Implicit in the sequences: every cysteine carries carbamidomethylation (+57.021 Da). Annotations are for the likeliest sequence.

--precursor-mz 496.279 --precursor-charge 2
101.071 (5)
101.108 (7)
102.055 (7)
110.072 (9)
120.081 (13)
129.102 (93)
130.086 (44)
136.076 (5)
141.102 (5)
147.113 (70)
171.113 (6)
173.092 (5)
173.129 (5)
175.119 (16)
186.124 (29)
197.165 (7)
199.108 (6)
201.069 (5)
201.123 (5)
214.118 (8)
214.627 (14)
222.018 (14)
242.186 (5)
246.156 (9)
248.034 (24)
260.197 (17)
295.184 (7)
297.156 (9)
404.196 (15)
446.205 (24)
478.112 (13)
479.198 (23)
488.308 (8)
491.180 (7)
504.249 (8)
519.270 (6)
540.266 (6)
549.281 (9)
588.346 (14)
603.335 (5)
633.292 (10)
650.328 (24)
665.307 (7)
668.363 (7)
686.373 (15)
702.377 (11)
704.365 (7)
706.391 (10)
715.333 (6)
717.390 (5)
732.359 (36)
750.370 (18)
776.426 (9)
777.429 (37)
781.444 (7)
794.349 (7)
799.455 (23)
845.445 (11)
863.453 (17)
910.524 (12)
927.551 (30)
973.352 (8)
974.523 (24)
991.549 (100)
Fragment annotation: 101.108 -> a1; 102.055 -> immonium E; 129.102 -> y1-H2O; 130.086 -> y1-NH3; 147.113 -> y1; 242.186 -> b2; 260.197 -> y2; 488.308 -> y4; 491.180 -> internal M[+15.9949]DEV; 504.249 -> b4; 603.335 -> y5; 633.292 -> b5; 668.363 -> b6-CH4SO; 686.373 -> y6-CH4SO; 704.365 -> a6; 715.333 -> b6-NH3; 732.359 -> b6; 750.370 -> y6; 781.444 -> b7-CH4SO; 799.455 -> y7-CH4SO; 845.445 -> b7; 863.453 -> y7; 991.549 -> p
Best candidate: KLM[+15.9949]DEVIK
Certainty: high
Alternative assignments: n/a
Theoretical neutral mass: 990.5420 Da; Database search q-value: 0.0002; Stretches of unproven order: none

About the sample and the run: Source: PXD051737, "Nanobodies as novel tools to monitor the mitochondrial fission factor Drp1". The sample was taken from Homo sapiens. Recorded for this sample: strain: U2OS; material: cell lysate pull-down (bound fraction); extract: nanotrap immunoprecipitation. Digest: trypsin. For these measurements the instrument was Q Exactive HF. These are deconvoluted peaks, so an ion of higher charge, the precursor included, can appear at its 1+ m/z.